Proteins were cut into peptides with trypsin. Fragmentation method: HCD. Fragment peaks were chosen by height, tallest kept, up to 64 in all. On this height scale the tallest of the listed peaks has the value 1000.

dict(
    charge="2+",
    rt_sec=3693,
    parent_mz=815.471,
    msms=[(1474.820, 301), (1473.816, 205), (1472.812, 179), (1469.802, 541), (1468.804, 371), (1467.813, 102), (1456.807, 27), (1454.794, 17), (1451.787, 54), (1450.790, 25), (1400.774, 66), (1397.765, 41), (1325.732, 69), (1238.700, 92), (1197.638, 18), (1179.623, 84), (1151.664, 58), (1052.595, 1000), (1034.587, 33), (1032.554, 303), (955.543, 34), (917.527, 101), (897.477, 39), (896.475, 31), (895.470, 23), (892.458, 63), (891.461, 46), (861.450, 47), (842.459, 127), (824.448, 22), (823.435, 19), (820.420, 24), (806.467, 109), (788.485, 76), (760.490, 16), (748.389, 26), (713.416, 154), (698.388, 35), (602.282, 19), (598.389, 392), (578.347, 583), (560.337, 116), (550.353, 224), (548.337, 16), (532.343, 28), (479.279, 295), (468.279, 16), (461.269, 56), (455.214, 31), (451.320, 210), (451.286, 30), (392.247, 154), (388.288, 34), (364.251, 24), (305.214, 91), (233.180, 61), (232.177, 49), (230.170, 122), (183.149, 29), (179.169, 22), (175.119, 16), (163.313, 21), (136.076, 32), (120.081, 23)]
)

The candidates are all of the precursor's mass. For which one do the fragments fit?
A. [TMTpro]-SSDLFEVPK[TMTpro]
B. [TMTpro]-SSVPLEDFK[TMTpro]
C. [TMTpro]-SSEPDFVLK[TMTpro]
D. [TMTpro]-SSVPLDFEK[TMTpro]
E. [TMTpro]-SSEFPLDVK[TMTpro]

[TMTpro]-SSVPLEDFK[TMTpro], choice B.

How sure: 99%
Assignments: {"y1": 451.32, "y2": 598.39, "y3": 713.42, "y4": 842.46, "y5": 955.54, "y6": 1052.60, "y7": 1151.66, "y8": 1238.70, "b1": 392.25, "b2": 479.28, "b3": 578.35, "b5": 788.49, "b6": 917.53, "b7": 1032.55, "b8": 1179.62, "y4-H2O": 824.45, "y6-H2O": 1034.59, "b2-H2O": 461.27, "b3-H2O": 560.34, "a1": 364.25, "a2": 451.29, "a3": 550.35, "a5": 760.49, "p-H2O 2+": 806.47, "int(PLED)": 455.21, "int(PLEDF)": 602.28, "imm F": 120.08, "whole tag": 305.21}